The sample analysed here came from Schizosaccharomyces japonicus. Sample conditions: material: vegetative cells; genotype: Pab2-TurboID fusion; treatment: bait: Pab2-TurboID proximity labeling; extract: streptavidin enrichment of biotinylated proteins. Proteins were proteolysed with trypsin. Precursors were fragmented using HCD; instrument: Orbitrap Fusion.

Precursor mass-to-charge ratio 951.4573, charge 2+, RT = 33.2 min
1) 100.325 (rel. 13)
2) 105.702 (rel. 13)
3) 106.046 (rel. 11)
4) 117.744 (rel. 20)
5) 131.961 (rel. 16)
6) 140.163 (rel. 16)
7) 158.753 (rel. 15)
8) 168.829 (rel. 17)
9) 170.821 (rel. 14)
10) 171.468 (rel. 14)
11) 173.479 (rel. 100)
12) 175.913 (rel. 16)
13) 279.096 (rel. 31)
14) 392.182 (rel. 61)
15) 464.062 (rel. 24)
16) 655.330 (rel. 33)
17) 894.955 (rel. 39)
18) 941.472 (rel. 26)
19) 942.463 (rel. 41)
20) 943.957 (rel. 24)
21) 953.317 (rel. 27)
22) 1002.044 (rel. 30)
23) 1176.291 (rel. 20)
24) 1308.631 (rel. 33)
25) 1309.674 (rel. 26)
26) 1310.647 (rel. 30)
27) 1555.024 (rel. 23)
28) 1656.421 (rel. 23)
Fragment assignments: 941.47 = y9, 1308.63 = y13, 279.10 = b2, 392.18 = b3, 655.33 = y6-NH3, 942.46 = parent-H2O++
Candidate: DYLMAPVGNPDGADKPNK
Assignment confidence: 0.60